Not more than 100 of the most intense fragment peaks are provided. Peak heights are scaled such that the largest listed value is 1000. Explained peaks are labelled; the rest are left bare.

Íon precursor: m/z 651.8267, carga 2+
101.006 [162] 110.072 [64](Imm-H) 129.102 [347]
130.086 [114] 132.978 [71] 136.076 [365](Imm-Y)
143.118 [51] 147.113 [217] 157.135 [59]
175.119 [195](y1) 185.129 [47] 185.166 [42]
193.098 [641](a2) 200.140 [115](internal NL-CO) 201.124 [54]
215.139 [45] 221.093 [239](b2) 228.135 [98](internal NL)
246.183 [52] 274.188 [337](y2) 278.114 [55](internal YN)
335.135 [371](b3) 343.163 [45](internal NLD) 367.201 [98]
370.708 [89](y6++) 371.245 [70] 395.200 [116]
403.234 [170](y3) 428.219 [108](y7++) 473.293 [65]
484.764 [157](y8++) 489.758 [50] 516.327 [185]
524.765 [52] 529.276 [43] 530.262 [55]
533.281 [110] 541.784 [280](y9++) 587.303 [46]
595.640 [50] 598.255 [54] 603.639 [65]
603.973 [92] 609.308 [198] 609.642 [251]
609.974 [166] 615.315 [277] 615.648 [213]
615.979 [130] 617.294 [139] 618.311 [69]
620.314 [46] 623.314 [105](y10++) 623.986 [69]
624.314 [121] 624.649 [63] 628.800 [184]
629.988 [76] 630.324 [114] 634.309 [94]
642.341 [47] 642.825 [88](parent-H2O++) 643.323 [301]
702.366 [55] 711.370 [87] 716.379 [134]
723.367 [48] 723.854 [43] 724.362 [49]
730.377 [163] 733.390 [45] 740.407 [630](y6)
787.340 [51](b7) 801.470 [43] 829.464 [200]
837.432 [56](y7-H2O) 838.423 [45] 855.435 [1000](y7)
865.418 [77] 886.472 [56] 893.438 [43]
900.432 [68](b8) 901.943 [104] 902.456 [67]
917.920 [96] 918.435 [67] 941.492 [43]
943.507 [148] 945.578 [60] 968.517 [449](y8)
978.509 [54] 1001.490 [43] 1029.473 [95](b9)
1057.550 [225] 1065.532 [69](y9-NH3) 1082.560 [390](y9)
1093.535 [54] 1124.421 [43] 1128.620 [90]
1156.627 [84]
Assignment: GYNLDSHLEVR
Match confidence: 0.99
Calculated mass: 1301.6364 Da; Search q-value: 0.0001; Protein match: Uncharacterized iron-sulfur protein MMP1067 (MMP1067, Q6LYC4); Protein positions: 221-231; Species: Methanococcus maripaludis; Measured neutral mass: 1301.639 Da; Residues the ladder does not order: S6-H7

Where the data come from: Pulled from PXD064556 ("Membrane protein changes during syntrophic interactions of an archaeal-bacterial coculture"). Species listed for the study: Nitratidesulfovibrio vulgaris str. Hildenborough and Methanococcus maripaludis S2. Recorded for this sample: treatment: monoculture; material: whole cells; medium: CCMA medium, anaerobic, 37 °C; time: stationary phase. The digestion used trypsin. The mass spectrometer used was Orbitrap Exploris 480, with HCD as the fragmentation method.